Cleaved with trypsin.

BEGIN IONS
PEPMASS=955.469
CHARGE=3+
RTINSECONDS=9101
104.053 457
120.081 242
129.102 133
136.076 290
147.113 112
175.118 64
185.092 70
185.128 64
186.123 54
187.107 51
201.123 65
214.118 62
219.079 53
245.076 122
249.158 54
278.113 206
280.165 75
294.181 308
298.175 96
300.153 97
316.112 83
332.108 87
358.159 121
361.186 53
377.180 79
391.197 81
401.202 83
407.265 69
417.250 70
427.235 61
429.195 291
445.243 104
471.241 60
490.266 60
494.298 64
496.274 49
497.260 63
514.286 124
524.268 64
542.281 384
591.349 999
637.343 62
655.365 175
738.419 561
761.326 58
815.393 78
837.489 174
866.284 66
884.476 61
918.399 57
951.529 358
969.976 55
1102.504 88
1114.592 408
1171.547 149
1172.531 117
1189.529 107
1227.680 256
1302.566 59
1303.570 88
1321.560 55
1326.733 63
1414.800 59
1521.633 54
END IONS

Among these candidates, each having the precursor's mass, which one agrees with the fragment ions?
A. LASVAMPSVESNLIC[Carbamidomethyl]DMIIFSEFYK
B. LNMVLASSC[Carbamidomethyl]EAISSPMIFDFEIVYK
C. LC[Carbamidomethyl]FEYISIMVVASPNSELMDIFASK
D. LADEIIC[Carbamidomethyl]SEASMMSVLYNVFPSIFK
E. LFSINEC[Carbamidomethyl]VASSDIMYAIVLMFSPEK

Option: D; peptide: LADEIIC[Carbamidomethyl]SEASMMSVLYNVFPSIFK.

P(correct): 99%
Labelled peaks: 591.349 y5, 738.419 y6, 104.053 immonium M, 1114.592 y9, 542.281 b5, 951.529 y8, 294.181 y2, 429.195 b4, 136.076 immonium Y, 1227.680 y10, 120.081 immonium F, 278.113 YN internal, 655.365 b6, 837.489 y7, 129.102 y1-H2O, 514.286 a5, 245.076 DE internal, 358.159 DEI internal, 147.113 y1, 1189.529 b11, 445.243 FPSI internal, 300.153 b3, 298.175 PSI internal, 1303.570 b12-H2O isotope, 1102.504 b10, 316.112 ADE internal, 401.202 a4, 391.197 LYN internal, 377.180 YNV internal, 815.393 b7, 280.165 PSI-H2O internal, 185.092 PS internal, 407.265 y3, 201.123 SI internal, 524.268 b5-H2O, 185.128 b2, 494.298 y4, 1326.733 y11, 214.118 NV internal, 490.266 VLYN internal, 471.241 DEII internal, 1302.566 b12-H2O, 186.123 NV-CO internal, 361.186 NVF internal, 219.079 SM internal, 187.107 SV internal